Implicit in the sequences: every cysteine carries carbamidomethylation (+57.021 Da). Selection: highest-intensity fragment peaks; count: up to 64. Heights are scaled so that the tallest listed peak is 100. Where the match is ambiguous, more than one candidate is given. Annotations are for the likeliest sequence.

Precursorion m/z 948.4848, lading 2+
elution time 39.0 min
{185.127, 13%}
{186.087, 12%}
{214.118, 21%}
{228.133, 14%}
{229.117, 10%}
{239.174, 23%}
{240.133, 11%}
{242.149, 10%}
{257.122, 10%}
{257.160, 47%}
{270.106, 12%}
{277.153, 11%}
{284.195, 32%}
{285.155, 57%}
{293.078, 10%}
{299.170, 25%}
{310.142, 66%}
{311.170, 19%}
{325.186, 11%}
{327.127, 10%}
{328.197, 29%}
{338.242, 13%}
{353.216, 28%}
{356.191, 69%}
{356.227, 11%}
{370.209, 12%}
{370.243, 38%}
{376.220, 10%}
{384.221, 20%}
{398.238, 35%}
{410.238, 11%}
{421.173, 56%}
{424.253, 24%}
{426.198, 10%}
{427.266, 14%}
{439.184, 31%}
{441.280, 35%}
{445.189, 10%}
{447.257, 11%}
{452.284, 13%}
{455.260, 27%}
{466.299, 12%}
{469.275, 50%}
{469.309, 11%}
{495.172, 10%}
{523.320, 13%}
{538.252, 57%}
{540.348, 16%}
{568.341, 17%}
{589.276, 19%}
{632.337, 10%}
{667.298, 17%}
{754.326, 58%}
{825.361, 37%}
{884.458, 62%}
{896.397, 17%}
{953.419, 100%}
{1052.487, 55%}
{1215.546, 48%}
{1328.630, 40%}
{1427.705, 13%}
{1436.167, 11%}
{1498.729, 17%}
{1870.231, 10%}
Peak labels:
y2: 310.142
y3: 439.184
y4: 538.252
y5: 667.298
y6: 754.326
y7: 825.361
y8: 896.397
y9: 953.419
y10: 1052.487
y11: 1215.546
y12: 1328.630
y13: 1427.705
y14: 1498.729
b2: 185.127
b3: 242.149
b4: 299.170
b5: 398.238
b6: 469.275
b7: 568.341
y3-H2O: 421.173
a5: 370.243
a6: 441.280
a7: 540.348
int(AGG): 186.087
int(GGV): 214.118
int(GVA): 228.133
int(EV): 229.117
int(LY): 277.153
int(AVL): 284.195
int(AGGV): 285.155
int(EM[+31.9898]): 293.078
int(VLY): 376.220
int(SEVE): 445.189
int(AVLY): 447.257
What it could be:
1. LAGGVAVLYVGAASEVEM[+31.9898]K | good, 90%
Modifications: dioxidation on M18
Monoisotopic mass: 1894.9710 Da
Share of listed intensity explained: 64%
Source protein: Chaperonin GroEL (groEL, A5FIV1)
Species: Flavobacterium johnsoniae
Order not fixed by the main ion series: L1-A2, M18-K19

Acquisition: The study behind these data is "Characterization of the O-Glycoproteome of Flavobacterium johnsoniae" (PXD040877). Sample source (organism): Flavobacterium johnsoniae UW101. Sample details: strain: UW101; material: soluble fraction; extract: SDS-PAGE gel bands, trypsin digest. The digestion used trypsin. MS instrument: Orbitrap Fusion Lumos.